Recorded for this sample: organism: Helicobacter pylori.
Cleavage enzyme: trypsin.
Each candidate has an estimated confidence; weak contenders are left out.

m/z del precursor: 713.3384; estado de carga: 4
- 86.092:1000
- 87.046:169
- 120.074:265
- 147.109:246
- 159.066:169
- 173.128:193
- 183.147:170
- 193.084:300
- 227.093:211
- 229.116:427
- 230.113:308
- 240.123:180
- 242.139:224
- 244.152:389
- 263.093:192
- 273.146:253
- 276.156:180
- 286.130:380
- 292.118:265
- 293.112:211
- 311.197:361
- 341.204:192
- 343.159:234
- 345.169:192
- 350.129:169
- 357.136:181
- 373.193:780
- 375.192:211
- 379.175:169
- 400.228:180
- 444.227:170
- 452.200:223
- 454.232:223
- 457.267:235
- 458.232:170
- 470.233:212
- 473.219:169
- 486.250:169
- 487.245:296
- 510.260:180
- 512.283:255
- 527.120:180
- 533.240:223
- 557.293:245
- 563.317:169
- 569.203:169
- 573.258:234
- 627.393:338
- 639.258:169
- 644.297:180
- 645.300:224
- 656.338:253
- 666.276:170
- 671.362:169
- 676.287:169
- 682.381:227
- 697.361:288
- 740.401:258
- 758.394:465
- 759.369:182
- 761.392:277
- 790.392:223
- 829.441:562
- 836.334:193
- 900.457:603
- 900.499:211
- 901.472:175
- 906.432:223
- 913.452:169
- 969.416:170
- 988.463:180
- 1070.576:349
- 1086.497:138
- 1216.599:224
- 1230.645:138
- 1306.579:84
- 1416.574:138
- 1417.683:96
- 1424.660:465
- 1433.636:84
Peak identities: y1 +K 147.109, y2 +E 276.156, y4 +NP 487.245, y6 +AL 671.362, y7 +S 758.394, y8 +A 829.441, y9 +A 900.457, y11 +GI 1070.576, y4-NH3 470.233, y7-H2O 740.401, b5-H2O 444.227, b6-H2O 557.293, b9-H2O 906.432
Possible sequences:
  SGFLGLGYELDDNDGNLGIAASALNPEK - 60%